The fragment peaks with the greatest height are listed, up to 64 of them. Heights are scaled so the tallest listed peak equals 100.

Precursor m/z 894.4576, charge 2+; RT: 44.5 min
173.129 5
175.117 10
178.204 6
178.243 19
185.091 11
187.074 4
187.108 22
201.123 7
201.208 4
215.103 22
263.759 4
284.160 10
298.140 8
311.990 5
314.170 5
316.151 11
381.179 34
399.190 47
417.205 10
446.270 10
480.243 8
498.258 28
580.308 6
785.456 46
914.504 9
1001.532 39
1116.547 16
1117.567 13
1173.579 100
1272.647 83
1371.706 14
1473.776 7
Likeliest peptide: DVTTVVGDSEPIESALR (secure, 99%)
Modifications: none | Molecular formula: C75H126N20O30 | Monoisotopic mass: 1786.8949 Da | Mass error: +3.2 ppm | Order taken from the database: D1-V2, P11-E13, S14-L16
What each peak is:
m/z 173.129: internal-VT-CO
m/z 175.117: y1
m/z 187.108: a2
m/z 201.123: internal-VT
m/z 215.103: b2
m/z 298.140: b3-H2O
m/z 316.151: b3
m/z 399.190: b4-H2O
m/z 417.205: b4
m/z 446.270: y4
m/z 498.258: b5-H2O
m/z 785.456: y7
m/z 914.504: y8
m/z 1001.532: y9
m/z 1116.547: y10
m/z 1173.579: y11
m/z 1272.647: y12
m/z 1371.706: y13

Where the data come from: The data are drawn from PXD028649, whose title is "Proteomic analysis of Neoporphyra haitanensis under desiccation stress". The sample was prepared from Pyropia haitanensis. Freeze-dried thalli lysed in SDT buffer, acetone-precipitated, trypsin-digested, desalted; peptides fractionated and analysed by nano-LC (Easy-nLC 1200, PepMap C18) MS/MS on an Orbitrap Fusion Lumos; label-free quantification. Sample details: material: thalli; treatment: hydrated (control). The proteins had been digested by trypsin. MS2 spectra: HCD, acquired on Orbitrap Fusion Lumos.